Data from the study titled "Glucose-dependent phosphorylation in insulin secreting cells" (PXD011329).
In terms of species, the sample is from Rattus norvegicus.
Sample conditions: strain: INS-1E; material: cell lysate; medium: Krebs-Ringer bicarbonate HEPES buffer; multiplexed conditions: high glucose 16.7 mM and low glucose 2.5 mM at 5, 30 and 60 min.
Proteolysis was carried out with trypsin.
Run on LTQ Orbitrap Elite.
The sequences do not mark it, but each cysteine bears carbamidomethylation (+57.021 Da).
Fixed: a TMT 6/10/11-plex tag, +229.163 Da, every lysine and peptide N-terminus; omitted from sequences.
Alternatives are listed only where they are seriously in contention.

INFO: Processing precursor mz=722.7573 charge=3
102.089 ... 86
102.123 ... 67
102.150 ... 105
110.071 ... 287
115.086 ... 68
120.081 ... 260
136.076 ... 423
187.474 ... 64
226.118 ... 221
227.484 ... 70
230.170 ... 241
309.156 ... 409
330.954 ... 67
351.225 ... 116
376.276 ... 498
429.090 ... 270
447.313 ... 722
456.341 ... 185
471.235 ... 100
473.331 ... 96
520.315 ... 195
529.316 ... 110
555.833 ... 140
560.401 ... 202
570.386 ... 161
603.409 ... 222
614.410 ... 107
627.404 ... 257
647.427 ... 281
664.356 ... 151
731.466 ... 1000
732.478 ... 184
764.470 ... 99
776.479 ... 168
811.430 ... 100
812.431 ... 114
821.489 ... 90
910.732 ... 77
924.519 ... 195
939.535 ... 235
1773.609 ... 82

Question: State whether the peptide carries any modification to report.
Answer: Modifications to report: none.

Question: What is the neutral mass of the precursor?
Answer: 2165.250 Da, i.e. (m/z − 1.00728) × 3.

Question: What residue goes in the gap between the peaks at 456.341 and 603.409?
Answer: That is a gap of 147.068, so it matches phenylalanine (F) (residue mass 147.068).

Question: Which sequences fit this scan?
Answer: ILFQPQTAVYESLAK
Posterior probability: 0.99

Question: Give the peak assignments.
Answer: F immonium (120.081), Y immonium (136.076), internal QP (226.118), cleaved tag (230.170), y1 (376.276), y2 (447.313), b2 (456.341), y3 (560.401), b3 (603.409), y4 (647.427), b4 (731.466), y5 (776.479), y6 (939.535)

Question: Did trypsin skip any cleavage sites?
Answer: None were missed.